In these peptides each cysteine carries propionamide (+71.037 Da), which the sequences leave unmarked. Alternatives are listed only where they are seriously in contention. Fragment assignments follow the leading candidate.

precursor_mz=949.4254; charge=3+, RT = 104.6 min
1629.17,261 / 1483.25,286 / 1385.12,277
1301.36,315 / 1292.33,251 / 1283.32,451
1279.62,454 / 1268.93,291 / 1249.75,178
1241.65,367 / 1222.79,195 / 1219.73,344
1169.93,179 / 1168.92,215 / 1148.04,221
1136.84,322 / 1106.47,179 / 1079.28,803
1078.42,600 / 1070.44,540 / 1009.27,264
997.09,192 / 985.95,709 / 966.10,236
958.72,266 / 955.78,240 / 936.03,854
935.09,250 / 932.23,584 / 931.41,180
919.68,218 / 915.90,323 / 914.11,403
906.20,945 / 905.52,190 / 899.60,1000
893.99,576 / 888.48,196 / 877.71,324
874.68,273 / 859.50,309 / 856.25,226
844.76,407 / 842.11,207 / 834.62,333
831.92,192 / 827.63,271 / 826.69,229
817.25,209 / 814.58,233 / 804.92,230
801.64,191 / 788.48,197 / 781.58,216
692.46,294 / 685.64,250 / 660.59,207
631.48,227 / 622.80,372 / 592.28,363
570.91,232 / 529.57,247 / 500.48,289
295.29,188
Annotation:
- 877.71: y9
- 1219.73: y12
- 500.48: b5
- 827.63: b8
- 1268.93: b12
- 692.46: b13++
- 814.58: b15++
- 936.03: b17++
- 985.95: b18++
- 958.72: y10-H2O
Best match: SLGQNPTEAELQDMINEVDADGNGTID - 0.60

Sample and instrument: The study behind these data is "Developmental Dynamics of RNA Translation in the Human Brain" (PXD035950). The specimen is from Homo sapiens. The sample: material: neurons. The enzyme used for digestion was trypsin. How were the spectra acquired? On LTQ Orbitrap Velos, using CID. Fragment tolerance: 0.5 m/z.